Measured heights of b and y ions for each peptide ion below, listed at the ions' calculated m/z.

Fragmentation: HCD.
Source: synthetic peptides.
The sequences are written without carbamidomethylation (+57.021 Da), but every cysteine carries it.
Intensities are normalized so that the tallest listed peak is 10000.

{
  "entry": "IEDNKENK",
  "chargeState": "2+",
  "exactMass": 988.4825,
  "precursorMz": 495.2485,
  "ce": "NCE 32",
  "mz": [147.113,261.156,438.707,632.336,747.363,876.406],
  "intensity": [10000,1747,2478,2013,6450,8247],
  "ann": ["y1","y2","y7 2+","y5","y6","y7"]
}

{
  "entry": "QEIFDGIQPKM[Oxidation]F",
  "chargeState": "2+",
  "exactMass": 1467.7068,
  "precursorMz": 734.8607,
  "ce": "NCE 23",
  "mz": [166.086,258.108,313.122,371.193,441.217,538.269,549.768,633.288,652.321,666.328,836.433,931.452,951.460,1098.529,1211.613],
  "intensity": [2913,2074,853,1676,629,10000,977,742,2360,2751,2637,2617,2391,3167,2588],
  "ann": ["y1","b2","y2","b3","y3","y4","y9 2+","b5","b11 2+","y5","y7","b8","y8","y9","y10"]
}

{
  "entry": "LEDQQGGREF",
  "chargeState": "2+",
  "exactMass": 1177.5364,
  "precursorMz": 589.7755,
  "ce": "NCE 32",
  "mz": [166.086,243.134,295.129,347.169,358.161,451.230,486.219,507.236,508.251,565.273,614.278,693.331,821.390,884.422,936.417,1013.465,1065.460],
  "intensity": [546,4512,135,106,1547,124,627,150,1425,8862,332,5884,3398,316,10000,83,3149],
  "ann": ["y1","b2","y2","y6 2+","b3","y3","b4","b9 2+","y4","y5","b5","y6","y7","b8","y8","b9","y9"]
}

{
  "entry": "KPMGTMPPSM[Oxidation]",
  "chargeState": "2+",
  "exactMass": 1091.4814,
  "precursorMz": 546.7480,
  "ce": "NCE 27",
  "mz": [166.053,226.155,253.085,350.138,372.183,447.191,515.265,646.305,743.358,840.411,927.443],
  "intensity": [10000,367,1052,1868,963,6074,2085,6587,2151,424,3220],
  "ann": ["y1","b2","y2","y3","b7 2+","y4","b5","b6","b7","b8","b9"]
}

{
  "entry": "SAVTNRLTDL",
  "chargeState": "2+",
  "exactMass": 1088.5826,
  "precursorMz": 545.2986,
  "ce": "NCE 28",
  "mz": [132.102,159.076,247.129,258.145,315.172,348.177,359.193,371.714,416.730,422.238,461.261,466.264,479.751,501.783,617.362,629.337,731.405,742.421,832.452,843.468,931.521,958.495,1002.558],
  "intensity": [939,4238,2659,1924,179,675,612,75,272,249,183,1581,538,139,422,663,2544,1429,10000,2234,4297,1318,137],
  "ann": ["y1","b2","y2","b3","b6 2+","y3","b4","b7 2+","y7 2+","b8 2+","y4","y8 2+","b9 2+","y9 2+","y5","b6","y6","b7","y7","b8","y8","b9","y9"]
}

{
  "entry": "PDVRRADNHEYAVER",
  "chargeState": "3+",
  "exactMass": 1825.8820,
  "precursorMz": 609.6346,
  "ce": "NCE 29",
  "mz": [175.119,213.087,304.162,312.155,312.682,348.201,403.230,405.714,452.220,462.736,468.257,474.267,509.241,531.265,595.787,602.273,637.330,677.318,680.324,712.837,762.371,766.373,810.422,826.892,865.422,903.432,1017.475],
  "intensity": [4554,255,224,50,314,120,302,10000,823,1090,86,804,1382,719,1632,159,2574,310,259,959,841,1158,259,2221,104,480,2627],
  "ann": ["y1","b2","y2","b3","b5 2+","b6 2+","y3","b7 2+","y7 2+","b8 2+","b4","y4","y8 2+","b9 2+","b10 2+","y10 2+","y5","b11 2+","y11 2+","b12 2+","b13 2+","y6","b7","b14 2+","y14 2+","y7","y8"]
}

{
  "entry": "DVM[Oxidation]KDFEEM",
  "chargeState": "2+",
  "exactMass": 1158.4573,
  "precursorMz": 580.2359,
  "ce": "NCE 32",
  "mz": [150.058,215.103,279.101,362.138,441.189,490.233,605.260,752.328,798.334,881.371,945.369,1010.414],
  "intensity": [10000,4963,891,2135,668,484,3003,2158,1395,5049,4856,1062],
  "ann": ["y1","b2","y2","b3","b7 2+","b4","b5","b6","y6","b7","y7","b8"]
}